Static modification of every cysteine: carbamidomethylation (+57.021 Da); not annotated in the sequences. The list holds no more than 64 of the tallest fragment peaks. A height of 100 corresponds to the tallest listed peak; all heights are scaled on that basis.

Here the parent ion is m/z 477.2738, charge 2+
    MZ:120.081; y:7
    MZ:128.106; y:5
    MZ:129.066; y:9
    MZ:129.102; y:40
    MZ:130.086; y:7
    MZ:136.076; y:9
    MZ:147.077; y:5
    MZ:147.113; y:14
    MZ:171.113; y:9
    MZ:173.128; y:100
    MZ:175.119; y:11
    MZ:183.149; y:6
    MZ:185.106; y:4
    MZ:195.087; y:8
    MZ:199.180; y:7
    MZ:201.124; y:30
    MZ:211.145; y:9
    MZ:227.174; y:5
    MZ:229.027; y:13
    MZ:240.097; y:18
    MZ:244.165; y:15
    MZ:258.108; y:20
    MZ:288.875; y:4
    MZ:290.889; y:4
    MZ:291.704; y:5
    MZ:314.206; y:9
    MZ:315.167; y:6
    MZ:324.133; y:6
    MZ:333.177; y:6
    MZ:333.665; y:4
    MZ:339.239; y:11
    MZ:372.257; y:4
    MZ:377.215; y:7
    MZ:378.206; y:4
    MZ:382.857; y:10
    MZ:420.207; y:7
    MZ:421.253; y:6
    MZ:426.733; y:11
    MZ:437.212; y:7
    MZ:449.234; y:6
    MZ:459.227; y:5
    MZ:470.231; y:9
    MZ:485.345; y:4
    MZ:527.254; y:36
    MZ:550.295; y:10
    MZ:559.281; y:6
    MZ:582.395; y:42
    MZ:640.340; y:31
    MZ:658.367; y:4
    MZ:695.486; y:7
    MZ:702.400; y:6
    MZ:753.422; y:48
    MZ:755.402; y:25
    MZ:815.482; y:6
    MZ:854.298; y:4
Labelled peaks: y1 +K = 147.113; y3 +EG = 333.177; y4 +H = 470.231; y5 +G = 527.254; y6 +L = 640.340; y7 +L = 753.422; y7^2 = 377.215; b2 +SI = 201.124; b3 +L = 314.206; y1-H2O = 129.102; y1-NH3 = 130.086; y3-H2O = 315.167; a2 = 173.128; LG internal = 171.113; GH internal = 195.087; IL-CO internal = 199.180; IL internal = 227.174; LLGH internal = 421.253; LGHE internal = 437.212
What it could be:
1) SILLGHEGK, probability 99%
Chemical formula: C42H72N12O13
Theoretical neutral mass: 952.5342 Da
Precursor mass error: -1.2 ppm
Intensity explained: 54%
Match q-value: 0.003
Protein: von Willebrand factor A domain-containing protein 8 (VWA8, A3KMH1)
Residues: 344-352
Taxon: Homo sapiens
Peptide ends: one end was not made by the enzyme
Stretches of unproven order: S1-I2, E7-G8

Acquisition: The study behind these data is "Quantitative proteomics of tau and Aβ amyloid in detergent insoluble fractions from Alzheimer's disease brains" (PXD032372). The sample analysed here came from Homo sapiens. The protease here was trypsin. How were the spectra acquired? On Orbitrap Eclipse, using HCD.